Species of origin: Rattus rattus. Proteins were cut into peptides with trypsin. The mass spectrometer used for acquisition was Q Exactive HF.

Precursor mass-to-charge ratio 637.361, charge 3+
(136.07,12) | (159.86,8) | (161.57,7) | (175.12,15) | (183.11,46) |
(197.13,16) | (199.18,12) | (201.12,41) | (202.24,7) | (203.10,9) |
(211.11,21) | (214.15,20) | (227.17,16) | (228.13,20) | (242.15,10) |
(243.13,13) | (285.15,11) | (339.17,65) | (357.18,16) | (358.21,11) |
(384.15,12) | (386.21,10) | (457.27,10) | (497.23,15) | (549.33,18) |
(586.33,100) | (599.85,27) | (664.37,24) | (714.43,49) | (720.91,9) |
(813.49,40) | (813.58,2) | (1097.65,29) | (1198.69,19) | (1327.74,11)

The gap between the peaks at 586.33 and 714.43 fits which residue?
The match is lysine (K): gap 128.10, residue mass 128.09.

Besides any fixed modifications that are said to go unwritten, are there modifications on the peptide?
Negative.

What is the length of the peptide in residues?
19 residues in total.

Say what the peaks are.
y1 +R 175.12, y6 586.33, y7 +K 714.43, y8 +V 813.49, y12 1097.65, y12^2 549.33, y13 +T 1198.69, y13^2 599.85, y14 +E 1327.74, y14^2 664.37, y15^2 +L 720.91, b3 +EVQ 357.18, y3-NH3 358.21, y6-NH3^2 285.15, b2-H2O 211.11, b3-H2O 339.17, a2 201.12, IL-CO internal 199.18, QI-CO internal 214.15, IL internal 227.17, VQ internal 228.13, QI internal 242.15, LE internal 243.13

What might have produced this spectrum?
EVQILETGGGLVKPGGSLR (very high)

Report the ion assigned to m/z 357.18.
m/z 357.18 corresponds to b3, i.e. the first 3 residues (EVQ), charge 1+.

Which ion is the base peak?
What appears at m/z 586.33 is y6, namely the last 6 residues (PGGSLR), charge 1+.

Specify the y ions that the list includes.
y1, y6, y7, y8, y12, y13, y14 and y15.

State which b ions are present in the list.
b3.